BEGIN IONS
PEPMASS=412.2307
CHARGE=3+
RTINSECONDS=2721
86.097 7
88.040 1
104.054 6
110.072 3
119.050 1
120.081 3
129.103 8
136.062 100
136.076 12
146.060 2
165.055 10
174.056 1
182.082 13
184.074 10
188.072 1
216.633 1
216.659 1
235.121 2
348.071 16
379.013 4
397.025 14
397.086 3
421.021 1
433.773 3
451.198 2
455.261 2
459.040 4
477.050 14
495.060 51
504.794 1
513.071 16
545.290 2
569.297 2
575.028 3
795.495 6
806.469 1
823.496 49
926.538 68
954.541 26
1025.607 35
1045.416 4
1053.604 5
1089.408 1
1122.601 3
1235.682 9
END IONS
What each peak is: immonium L/I (86.097), immonium M (104.054), immonium Y (136.076), y1 (182.082), a7 (795.495), b7-17 (806.469), b7 (823.496), a8 (926.538), b8 (954.541), a9 (1025.607), b9 (1053.604)
ID: RVLPRSNMVY
Confidence: moderate, 70%
Precursor neutral mass: 1233.670 Da

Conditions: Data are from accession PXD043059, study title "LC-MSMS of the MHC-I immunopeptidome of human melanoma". Taxonomy: Homo sapiens. The sample: extract: MHC class I immunoprecipitated peptides. Enzyme field: none; sample not digested. Instrument | orbitrap.